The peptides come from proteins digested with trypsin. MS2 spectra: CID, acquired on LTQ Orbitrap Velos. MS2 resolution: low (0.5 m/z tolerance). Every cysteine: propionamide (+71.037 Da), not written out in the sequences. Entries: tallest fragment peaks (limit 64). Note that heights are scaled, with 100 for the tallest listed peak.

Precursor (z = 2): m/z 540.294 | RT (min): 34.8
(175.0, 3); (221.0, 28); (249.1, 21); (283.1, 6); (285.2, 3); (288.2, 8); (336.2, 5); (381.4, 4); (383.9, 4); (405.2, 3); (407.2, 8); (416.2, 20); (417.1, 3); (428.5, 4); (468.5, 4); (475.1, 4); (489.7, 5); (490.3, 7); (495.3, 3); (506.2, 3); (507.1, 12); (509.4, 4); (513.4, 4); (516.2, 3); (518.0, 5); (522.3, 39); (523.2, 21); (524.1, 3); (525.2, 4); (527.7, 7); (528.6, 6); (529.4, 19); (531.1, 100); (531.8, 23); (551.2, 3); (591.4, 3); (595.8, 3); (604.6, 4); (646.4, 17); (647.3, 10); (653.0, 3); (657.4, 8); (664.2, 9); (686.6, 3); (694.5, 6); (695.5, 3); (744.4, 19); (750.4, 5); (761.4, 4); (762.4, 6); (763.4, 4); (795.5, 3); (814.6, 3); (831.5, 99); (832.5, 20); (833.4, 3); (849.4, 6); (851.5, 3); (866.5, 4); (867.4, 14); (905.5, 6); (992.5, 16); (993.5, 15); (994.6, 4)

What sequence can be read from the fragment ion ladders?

For precursor m/z 540.294 and charge 2+: neutral mass 1078.573 Da.

y ions read from the C-terminal end; the starting point is water plus a proton (19.018):
y1 175.0: +156.0 = R
y2 288.2: +113.2 = L/I
y3 416.2: +128.0 = K/Q
y4 529.4: +113.2 = L/I
y5 657.4: +128.0 = K/Q
y6 744.4: +87.0 = S
y7 831.5: +87.1 = S
The whole peptide (MH+) lies 248.1 above the last y ion, matching a gap that fits F + T, or M(+15.99) + T (order open)

b ladder from the N-terminus, baseline proton = 1.007:
b2 249.1: +248.1 = a gap that fits F + T, or M(+15.99) + T (order open)
b3 336.2: +87.1 = S
b5 551.2: +215.0 = a gap that fits K/Q + S, or N + T (order open)
b6 664.2: +113.0 = L/I
b8 905.5: +241.3 = a gap that fits K/Q + L/I (order open)
Spacing between the final b ion and MH+ minus water: 156.1 = R

The steps fix [248.1 Da]SS(K/Q)L(K/Q)LR, where a mass stands for residues that they leave open. L = Leu or Ile.

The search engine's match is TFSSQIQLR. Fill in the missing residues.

TF weighs 248.116, for the gap of 248.1.
Calculated mass 1078.577 Da; observed 1078.573 Da.

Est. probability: 99%
Ion assignments: 175.0 [y1], 221.0 [a2], 249.1 [b2], 288.2 [y2], 336.2 [b3], 405.2 [b4-18], 407.2 [y7-18^2+], 416.2 [y3], 417.1 [y3 iso1], 529.4 [y4], 531.1 [precursor-18^2+], 551.2 [b5], 646.4 [b6-18], 657.4 [y5], 664.2 [b6], 744.4 [y6], 831.5 [y7], 832.5 [y7 iso1], 905.5 [b8]